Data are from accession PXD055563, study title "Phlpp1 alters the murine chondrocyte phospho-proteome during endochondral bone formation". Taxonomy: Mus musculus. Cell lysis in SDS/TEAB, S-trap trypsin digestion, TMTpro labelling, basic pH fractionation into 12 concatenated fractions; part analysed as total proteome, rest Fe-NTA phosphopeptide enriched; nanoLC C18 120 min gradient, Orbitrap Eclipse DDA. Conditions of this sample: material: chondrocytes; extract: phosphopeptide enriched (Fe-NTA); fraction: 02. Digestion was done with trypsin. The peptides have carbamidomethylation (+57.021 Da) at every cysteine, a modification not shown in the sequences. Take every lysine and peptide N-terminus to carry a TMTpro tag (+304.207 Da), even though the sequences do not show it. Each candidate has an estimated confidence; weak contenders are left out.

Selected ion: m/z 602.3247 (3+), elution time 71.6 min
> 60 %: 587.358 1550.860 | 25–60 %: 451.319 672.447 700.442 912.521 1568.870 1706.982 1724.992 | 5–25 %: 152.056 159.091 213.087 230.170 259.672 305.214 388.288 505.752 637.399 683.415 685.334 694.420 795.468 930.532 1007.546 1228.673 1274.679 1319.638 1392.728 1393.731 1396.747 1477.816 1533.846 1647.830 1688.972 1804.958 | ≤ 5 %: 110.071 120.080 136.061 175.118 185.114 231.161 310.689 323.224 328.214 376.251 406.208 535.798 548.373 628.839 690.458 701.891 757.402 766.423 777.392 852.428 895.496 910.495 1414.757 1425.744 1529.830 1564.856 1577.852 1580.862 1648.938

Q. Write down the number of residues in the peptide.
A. The peptide is 10 residues long.

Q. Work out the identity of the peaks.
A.
m/z 451.319: y1
m/z 637.399: y2
m/z 694.420: y3
m/z 795.468: y4
m/z 910.495: y5
m/z 1007.546: y6
m/z 231.161: b1++
m/z 259.672: b2++
m/z 685.334: b3
m/z 505.752: b6++
m/z 310.689: y2-NH3++
m/z 587.358: b3-H3PO4
m/z 700.442: b4-H3PO4
m/z 912.521: b6-H3PO4
m/z 535.798: b8-H3PO4++
m/z 628.839: b9-H3PO4++
m/z 1804.958: prec
m/z 159.091: imm(W)
m/z 305.214: cleaved tag

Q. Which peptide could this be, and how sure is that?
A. {"RGS[Phospho]LPDTGWK": 0.99}

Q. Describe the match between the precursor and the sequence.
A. From the calculated m/z, 602.3249, an error of -0.4 ppm follows.

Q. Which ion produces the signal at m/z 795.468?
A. The signal at m/z 795.468 corresponds to y4, namely the last 4 residues (TGWK), charge 1+.

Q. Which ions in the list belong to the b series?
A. b1, b2, b3 and b6.

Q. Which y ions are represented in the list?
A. y1, y2, y3, y4, y5 and y6.